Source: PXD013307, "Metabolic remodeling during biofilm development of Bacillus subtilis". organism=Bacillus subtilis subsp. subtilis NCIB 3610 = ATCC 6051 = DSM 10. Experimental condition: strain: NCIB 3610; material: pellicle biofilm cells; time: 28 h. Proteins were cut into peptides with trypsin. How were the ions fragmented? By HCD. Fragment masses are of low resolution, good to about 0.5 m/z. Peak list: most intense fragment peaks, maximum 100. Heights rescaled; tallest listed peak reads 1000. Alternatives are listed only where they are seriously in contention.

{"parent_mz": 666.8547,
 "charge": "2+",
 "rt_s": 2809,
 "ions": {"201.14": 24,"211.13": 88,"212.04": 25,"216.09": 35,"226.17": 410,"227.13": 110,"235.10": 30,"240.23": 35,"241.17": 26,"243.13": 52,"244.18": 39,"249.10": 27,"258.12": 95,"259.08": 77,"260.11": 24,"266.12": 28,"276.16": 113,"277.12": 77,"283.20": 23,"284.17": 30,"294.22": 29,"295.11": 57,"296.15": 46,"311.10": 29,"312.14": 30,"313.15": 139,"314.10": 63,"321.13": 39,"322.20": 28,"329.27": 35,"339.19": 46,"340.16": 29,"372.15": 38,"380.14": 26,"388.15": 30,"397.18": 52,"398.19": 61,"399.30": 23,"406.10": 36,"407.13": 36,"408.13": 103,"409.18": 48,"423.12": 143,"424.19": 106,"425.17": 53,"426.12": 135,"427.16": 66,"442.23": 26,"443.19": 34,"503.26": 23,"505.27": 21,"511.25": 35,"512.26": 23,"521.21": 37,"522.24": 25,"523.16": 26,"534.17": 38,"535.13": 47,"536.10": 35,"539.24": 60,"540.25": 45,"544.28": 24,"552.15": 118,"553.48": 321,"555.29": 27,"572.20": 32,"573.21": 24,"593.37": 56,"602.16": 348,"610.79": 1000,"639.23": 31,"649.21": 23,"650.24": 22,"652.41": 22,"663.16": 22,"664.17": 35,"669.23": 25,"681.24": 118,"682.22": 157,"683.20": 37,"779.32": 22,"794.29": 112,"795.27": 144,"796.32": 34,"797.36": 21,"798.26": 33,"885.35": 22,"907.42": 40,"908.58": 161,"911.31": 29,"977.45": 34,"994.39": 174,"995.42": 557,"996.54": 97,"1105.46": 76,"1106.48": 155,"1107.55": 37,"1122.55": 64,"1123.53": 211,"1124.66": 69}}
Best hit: IPQSLIEEFEK (confidence 0.99)
Modified residues: none
Matched intensity: 36%
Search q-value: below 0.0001
Organism: Bacillus subtilis
Measured neutral mass: 1331.695 Da
Residues the ladder does not order: E10-K11
Annotation: 276.16 = y2 | 423.12 = y3 | 552.15 = y4 | 681.24 = y5 | 794.29 = y6 | 907.42 = y7 | 994.39 = y8 | 1122.55 = y9 | 610.79 = y10++ | 211.13 = b2 | 339.19 = b3 | 426.12 = b4 | 539.24 = b5 | 652.41 = b6 | 258.12 = y2-H2O | 406.10 = y3-NH3 | 534.17 = y4-H2O | 535.13 = y4-NH3 | 663.16 = y5-H2O | 664.17 = y5-NH3 | 1105.46 = y9-NH3 | 321.13 = b3-H2O | 408.13 = b4-H2O | 521.21 = b5-H2O | 311.10 = a3 | 398.19 = a4